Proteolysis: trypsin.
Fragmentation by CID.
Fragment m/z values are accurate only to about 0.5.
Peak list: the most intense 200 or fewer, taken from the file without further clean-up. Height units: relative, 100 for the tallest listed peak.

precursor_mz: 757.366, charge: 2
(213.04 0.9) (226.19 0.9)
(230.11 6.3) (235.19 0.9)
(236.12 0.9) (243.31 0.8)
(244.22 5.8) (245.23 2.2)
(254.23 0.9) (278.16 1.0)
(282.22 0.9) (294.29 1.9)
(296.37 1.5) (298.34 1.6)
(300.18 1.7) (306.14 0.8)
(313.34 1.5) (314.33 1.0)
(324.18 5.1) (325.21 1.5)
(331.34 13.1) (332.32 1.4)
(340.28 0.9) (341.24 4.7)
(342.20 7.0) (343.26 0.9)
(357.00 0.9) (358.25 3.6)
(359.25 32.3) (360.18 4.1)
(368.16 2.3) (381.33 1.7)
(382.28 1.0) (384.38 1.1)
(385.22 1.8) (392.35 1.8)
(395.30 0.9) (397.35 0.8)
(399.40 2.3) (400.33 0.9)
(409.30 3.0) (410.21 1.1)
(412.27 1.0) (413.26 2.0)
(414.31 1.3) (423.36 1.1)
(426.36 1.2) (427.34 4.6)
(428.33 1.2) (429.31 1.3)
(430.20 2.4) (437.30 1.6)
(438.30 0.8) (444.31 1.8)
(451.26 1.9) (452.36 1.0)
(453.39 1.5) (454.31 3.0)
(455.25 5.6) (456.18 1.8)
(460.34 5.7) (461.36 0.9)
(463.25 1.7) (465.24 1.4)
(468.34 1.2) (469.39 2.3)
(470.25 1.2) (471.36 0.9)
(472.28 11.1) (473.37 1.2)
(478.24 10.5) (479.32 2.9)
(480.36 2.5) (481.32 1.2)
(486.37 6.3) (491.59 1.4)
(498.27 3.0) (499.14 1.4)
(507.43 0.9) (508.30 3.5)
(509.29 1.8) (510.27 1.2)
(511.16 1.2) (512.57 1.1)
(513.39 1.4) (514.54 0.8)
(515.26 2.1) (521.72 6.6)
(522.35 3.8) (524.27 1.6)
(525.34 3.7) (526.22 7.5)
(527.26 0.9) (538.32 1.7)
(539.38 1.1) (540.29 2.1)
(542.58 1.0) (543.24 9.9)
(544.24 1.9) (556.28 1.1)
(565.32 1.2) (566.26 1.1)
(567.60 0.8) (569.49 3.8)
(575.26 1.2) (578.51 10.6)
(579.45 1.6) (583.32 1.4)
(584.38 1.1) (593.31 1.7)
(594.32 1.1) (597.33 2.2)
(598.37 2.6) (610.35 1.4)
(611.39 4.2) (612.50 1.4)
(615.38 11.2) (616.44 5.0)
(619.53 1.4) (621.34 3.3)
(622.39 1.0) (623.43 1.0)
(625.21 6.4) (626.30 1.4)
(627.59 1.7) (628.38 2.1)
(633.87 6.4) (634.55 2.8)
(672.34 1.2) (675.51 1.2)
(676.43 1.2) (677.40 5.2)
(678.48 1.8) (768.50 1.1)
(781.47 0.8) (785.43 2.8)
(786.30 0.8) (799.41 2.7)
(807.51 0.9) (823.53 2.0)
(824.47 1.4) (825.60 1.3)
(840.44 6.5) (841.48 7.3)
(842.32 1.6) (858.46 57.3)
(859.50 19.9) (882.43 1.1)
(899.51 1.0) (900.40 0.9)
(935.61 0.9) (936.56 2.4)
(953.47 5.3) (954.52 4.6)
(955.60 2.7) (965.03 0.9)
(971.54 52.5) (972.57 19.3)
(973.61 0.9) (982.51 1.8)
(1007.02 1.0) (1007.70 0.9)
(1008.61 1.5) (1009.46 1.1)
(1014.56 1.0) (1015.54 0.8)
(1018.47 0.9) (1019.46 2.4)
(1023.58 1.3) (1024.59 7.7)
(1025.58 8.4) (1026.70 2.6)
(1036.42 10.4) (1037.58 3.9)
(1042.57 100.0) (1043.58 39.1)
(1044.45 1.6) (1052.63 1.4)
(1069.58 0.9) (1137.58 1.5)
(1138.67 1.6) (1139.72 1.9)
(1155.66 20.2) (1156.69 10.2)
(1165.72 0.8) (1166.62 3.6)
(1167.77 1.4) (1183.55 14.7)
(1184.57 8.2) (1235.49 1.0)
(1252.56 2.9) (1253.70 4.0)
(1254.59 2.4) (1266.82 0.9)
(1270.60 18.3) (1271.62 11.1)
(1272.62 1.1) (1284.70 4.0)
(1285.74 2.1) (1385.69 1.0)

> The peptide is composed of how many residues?
It has 13 residues.

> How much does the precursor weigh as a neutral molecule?
In daltons, 1512.717, from (m/z − 1.00728) × 2.

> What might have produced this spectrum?
NDEIALENHFSPK
Reliability: confident

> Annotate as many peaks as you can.
244.22 y2, 331.34 y3, 478.24 y4, 615.38 y5, 858.46 y7, 971.54 y8, 486.37 y8²⁺, 1042.57 y9, 1155.66 y10, 578.51 y10²⁺, 1284.70 y11, 230.11 b2, 359.25 b3, 472.28 b4, 543.24 b5, 785.43 b7, 1036.42 b9, 1183.55 b10, 1270.60 b11, 460.34 y4-H2O, 597.33 y5-H2O, 598.37 y5-NH3, 840.44 y7-H2O, 841.48 y7-NH3, 953.47 y8-H2O, 1024.59 y9-H2O, 1025.58 y9-NH3, 341.24 b3-H2O, 342.20 b3-NH3, 454.31 b4-H2O, 455.25 b4-NH3, 525.34 b5-H2O, 526.22 b5-NH3, 1019.46 b9-NH3, 1166.62 b10-NH3, 1252.56 b11-H2O, 515.26 a5, 628.38 a6, 360.18 b3 13C, 456.18 b4-NH3 13C, 461.36 y4-H2O 13C, 473.37 b4 13C, 479.32 y4 13C, 527.26 b5-NH3 13C, 544.24 b5 13C, 616.44 y5 13C, 786.30 b7 13C, 842.32 y7-NH3 13C, 859.50 y7 13C, 972.57 y8 13C, 1026.70 y9-NH3 13C, 1037.58 b9 13C, 1043.58 y9 13C, 1156.69 y10 13C, 1167.77 b10-NH3 13C, 1184.57 b10 13C, 1271.62 b11 13C, 1285.74 y11 13C